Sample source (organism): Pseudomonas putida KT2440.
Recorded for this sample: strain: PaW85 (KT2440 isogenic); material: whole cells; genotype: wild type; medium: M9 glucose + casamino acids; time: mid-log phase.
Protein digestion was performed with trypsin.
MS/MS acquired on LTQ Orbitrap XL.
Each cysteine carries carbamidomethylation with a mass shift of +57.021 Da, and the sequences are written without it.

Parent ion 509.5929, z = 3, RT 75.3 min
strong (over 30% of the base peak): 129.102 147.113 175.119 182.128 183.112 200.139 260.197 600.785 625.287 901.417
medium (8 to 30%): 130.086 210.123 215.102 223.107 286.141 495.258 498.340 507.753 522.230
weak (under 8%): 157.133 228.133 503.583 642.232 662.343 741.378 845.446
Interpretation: QVVDAICTHQDIK
How sure: 0.99
Formula: C64H107N19O22S | Calculated mass: 1525.7559 Da | Precursor error: +0.6 ppm | Share of listed intensity explained: 67% | Cleavages seen: 7 of 12 | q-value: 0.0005 | Protein match: methylmalonate-semialdehyde dehydrogenase (CoA acylating) (mmsA-II, Q88E01) | Position in protein: 218-230 | Neutral mass: 1525.757 Da
Annotation:
* 260.197 = y(2)+
* 129.102 = y(1)-H2O+
* 147.113 = y(1)+
* 200.139 = a(2)+
* 901.417 = y(7)+
* 625.287 = b(11)-H2O++
* 600.785 = y(10)++
* 130.086 = y(1)-NH3+
* 215.102 = int(VD)
* 210.123 = b(2)-H2O+
* 495.258 = b(5)-H2O+
* 286.141 = int(VDA)
* 507.753 = y(8)++
* 741.378 = y(6)+
* 503.583 = prec-H2O+++
* 228.133 = b(2)+